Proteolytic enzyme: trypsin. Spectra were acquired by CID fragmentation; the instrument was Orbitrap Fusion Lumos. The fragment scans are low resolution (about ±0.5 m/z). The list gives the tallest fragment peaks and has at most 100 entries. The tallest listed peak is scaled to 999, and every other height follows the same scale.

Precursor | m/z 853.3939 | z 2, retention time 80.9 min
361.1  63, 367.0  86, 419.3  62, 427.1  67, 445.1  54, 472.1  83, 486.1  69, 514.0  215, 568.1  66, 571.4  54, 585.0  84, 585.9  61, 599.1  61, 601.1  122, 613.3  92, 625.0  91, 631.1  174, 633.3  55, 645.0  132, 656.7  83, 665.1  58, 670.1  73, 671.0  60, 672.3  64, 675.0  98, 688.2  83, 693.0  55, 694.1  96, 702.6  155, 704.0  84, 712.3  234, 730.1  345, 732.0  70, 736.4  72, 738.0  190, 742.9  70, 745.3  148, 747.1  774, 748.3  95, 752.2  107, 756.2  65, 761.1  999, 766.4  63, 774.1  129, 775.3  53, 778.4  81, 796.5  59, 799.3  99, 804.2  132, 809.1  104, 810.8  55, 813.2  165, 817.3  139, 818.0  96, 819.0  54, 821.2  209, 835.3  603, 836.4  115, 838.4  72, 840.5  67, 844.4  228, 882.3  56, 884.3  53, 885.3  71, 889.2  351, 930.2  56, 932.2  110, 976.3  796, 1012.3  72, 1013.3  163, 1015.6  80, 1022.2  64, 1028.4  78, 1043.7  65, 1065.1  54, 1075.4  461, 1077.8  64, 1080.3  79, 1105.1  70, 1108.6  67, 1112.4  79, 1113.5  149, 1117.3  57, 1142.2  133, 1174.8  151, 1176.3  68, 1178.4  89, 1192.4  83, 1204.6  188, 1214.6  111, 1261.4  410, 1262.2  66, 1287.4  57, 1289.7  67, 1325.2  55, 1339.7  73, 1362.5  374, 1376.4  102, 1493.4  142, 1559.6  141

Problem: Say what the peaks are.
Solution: 367.0 is y3, 514.0 is y4, 645.0 is y5, 774.1 is y6, 889.2 is y7, 976.3 is y8, 1075.4 is y9, 1204.6 is y10, 1261.4 is y11, 1362.5 is y12, 1493.4 is y13, 747.1 is y13++, 445.1 is b4, 631.1 is b6, 730.1 is b7, 817.3 is b8, 932.2 is b9, 1192.4 is b11, 1339.7 is b12, 1559.6 is b14, 756.2 is y6-H2O, 427.1 is b4-H2O, 613.3 is b6-H2O, 712.3 is b7-H2O, 799.3 is b8-H2O, 844.4 is prec-H2O++, 775.3 is y6 isotope, 1262.2 is y11 isotope

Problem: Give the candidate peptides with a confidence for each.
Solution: VLMTGEVSDEMFGYK
Confidence: firm